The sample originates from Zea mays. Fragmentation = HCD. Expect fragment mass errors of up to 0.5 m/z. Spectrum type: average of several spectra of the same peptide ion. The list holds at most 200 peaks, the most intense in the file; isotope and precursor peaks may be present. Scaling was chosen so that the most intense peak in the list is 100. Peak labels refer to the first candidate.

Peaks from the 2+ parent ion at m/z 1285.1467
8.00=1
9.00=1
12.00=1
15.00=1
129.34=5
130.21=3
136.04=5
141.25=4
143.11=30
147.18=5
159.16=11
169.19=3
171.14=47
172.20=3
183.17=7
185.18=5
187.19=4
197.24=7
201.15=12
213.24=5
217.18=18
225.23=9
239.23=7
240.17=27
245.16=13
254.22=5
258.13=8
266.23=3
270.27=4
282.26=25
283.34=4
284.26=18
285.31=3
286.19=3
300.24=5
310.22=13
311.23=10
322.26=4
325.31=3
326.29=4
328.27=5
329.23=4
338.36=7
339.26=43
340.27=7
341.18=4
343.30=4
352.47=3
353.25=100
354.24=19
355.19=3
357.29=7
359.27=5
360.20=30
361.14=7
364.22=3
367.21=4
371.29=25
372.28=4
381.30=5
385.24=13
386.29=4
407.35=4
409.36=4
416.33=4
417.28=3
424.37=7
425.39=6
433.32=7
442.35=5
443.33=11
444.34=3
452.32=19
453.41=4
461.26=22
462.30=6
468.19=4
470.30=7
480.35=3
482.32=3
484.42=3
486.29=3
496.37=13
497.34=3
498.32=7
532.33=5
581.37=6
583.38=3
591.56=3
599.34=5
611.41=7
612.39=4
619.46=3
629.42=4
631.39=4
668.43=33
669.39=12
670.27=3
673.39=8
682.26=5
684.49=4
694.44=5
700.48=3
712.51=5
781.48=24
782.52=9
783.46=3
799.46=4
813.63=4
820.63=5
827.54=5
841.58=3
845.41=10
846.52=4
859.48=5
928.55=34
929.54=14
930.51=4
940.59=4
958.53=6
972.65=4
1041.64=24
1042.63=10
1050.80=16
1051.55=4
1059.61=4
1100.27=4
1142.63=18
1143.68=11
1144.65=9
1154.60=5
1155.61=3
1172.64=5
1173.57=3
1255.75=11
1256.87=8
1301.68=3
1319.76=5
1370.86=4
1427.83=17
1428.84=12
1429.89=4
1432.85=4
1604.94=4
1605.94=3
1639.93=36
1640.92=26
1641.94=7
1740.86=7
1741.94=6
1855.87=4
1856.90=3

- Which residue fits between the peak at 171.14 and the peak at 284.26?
  Difference 113.12, in line with leucine or isoleucine (L/I) (residue mass 113.08).

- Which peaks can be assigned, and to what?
  y1 (147.18), y2 (310.22), y3 (496.37), y4 (611.41), y5 (668.43), y6 (781.48), y7 (928.55), y8 (1041.64), y10 (1255.75), y11 (1370.86), y14 (1639.93), y15 (1740.86), y16 (1855.87), y18 2+ (1050.80), b2 (171.14), b3 (284.26), b4 (371.29), b5 (470.30), b16 (1641.94), b3-H2O (266.23), b4-H2O (353.25), b5-H2O (452.32), a2 (143.11), a4 (343.30), a5 (442.35), y9 or b11 (1142.63), y12 or b14 (1427.83), imm W (159.16), b4-H2O M+1 (354.24), b4 M+1 (372.28), b5-H2O M+1 (453.41), y3 M+1 (497.34), y5 M+1 (669.39), y6 M+1 (782.52), y7 M+1 (929.54), y8 M+1 (1042.63), y10 M+1 (1256.87), y14 M+1 (1640.92), y15 M+1 (1741.94), y16 M+1 (1856.90)

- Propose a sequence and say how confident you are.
  AVISVPFDTPDGDITLFIGDWYK
Confidence: high, 99%

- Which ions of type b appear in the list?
  b2, b3, b4, b5 and b16.

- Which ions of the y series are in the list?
  y1, y2, y3, y4, y5, y6, y7, y8, y10, y11, y14, y15, y16 and y18.